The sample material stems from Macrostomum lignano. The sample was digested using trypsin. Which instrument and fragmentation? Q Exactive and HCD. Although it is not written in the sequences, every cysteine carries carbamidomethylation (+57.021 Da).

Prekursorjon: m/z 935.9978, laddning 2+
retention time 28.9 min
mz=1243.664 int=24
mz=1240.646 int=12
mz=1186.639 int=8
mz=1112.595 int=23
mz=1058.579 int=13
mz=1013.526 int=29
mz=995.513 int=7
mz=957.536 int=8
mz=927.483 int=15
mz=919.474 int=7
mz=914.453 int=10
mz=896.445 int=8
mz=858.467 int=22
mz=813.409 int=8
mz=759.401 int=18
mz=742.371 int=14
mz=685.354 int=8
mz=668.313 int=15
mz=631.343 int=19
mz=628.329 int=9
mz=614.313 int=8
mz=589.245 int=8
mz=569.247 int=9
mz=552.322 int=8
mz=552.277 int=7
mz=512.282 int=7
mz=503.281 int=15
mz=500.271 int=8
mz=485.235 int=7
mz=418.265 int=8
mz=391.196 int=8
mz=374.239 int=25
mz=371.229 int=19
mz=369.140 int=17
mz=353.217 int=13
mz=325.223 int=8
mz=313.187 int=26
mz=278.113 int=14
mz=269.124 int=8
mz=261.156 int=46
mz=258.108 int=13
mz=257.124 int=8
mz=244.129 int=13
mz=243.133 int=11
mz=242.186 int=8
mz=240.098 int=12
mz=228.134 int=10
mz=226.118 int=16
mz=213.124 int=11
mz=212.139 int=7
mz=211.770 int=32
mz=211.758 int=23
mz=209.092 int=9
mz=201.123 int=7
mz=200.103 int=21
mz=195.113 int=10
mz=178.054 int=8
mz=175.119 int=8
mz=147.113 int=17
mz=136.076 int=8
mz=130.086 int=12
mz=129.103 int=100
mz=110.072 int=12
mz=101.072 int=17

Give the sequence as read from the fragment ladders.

The neutral mass is 1869.981 Da for the 2+ precursor at m/z 935.9978.

Stepping through the y ions from the C-terminus, beginning from water plus a proton (19.018):
y1 147.113: +128.095 = K
y2 261.156: +114.043 = N
y3 374.239: +113.083 = L/I
y4 503.281: +129.042 = E
y5 631.343: +128.062 = Q
y6 759.401: +128.058 = Q
y7 858.467: +99.066 = V
y8 957.536: +99.069 = V
y9 1058.579: +101.043 = T
y? 1186.639: +128.060 = perhaps Q, or A + G (order unknown)
y? 1243.664: +57.025 = G
Intact peptide (MH+) less the final y ion: 627.32 = a gap of unknown composition

b ions in order from the N-terminus, measured from a proton (1.007):
b2 242.186: +241.179 = perhaps K + L/I (order unknown)
b3 371.229: +129.043 = E
b4 500.271: +129.042 = E
b5 628.329: +128.058 = Q
b6 685.354: +57.025 = G
b7 742.371: +57.017 = G
b8 813.409: +71.038 = A
b9 914.453: +101.044 = T
b10 1013.526: +99.073 = V
b11 1112.595: +99.069 = V
b12 1240.646: +128.051 = Q

What the steps support is <241.179>EEQGGATVVQQELNK; they leave the rest open. Any L could be I.

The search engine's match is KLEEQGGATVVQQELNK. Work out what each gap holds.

The gap of 241.179 is KL, calculated 241.179.
Its calculated mass is 1869.980 Da, and the precursor gives 1869.981.

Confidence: very strong, 99%
Assigned peaks: y1 = 147.113; y2 = 261.156; y3 = 374.239; y4 = 503.281; y5 = 631.343; y6 = 759.401; y7 = 858.467; y8 = 957.536; y9 = 1058.579; y11 = 1186.639; y12 = 1243.664; b2 = 242.186; b3 = 371.229; b4 = 500.271; b5 = 628.329; b6 = 685.354; b7 = 742.371; b8 = 813.409; b9 = 914.453; b10 = 1013.526; b11 = 1112.595; b12 = 1240.646; y1-H2O = 129.103; y1-NH3 = 130.086; y2-NH3 = 244.129; y5-NH3 = 614.313; b3-H2O = 353.217; b9-H2O = 896.445; b10-H2O = 995.513; precursor-NH3++ = 927.483; internal TV = 201.123; internal VQ = 228.134; internal EQ-H2O = 240.098; internal LE = 243.133; internal QQ = 257.124; internal EQ = 258.108; internal VQQE = 485.235; imm. Q = 101.072